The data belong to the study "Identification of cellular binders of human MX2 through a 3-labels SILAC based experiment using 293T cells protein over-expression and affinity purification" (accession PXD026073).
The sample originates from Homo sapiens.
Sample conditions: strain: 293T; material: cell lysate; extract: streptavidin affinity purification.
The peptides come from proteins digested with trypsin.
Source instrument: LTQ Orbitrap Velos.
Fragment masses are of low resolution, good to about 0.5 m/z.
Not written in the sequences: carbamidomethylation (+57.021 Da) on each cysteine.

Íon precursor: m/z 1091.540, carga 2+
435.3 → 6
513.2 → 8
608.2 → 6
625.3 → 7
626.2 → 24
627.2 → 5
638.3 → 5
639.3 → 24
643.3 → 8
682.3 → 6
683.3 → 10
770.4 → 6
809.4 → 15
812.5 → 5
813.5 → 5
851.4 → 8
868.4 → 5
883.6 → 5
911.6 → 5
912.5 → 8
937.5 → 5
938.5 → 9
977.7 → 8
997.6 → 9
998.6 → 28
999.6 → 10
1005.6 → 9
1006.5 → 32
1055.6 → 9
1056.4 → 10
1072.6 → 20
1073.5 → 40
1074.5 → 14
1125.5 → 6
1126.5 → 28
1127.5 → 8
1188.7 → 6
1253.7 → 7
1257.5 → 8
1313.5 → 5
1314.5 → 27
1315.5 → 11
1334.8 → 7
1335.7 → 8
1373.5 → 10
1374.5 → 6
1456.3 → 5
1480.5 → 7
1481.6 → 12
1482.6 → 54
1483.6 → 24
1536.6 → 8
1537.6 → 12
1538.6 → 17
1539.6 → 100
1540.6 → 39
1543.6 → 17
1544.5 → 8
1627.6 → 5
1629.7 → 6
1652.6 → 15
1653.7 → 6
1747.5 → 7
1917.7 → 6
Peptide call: GIGMGNIGPAGMGMEGIGFGINK[Label:2H(4)] (0.99)
Molecular formula: C93H148[2H]4N26O28S3; Monoisotopic mass: 2181.0683 Da; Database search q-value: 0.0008; Neutral mass: 2181.065 Da; Order taken from the database: G1-I2, G3-M4, G5-N6, P9-A10, G13-M14, G16-I17, G18-F19, G20-I21, N22-K23
Fragment annotation: y4 (435.3), y6 (639.3), y8 (809.4), y9 (938.5), y11 (1126.5), y12 (1257.5), y13 (1314.5), y15 (1482.6), y16 (1539.6), y16^2+ (770.4), y17 (1652.6), y19^2+ (912.5), y21^2+ (1006.5), b7 (643.3), b10 (868.4), b12 (1056.4), b15 (1373.5), b17 (1543.6), b21 (1917.7), y21-18^2+ (997.6), b6-17 (513.2), b7-18 (625.3), b7-17 (626.2), b8-18 (682.3), b8-17 (683.3), b10-17 (851.4), b7-17 iso1 (627.2), y11 iso1 (1127.5), y13 iso1 (1315.5), b15 iso1 (1374.5), y15 iso1 (1483.6), y16 iso1 (1540.6), b17 iso1 (1544.5), y17 iso1 (1653.7)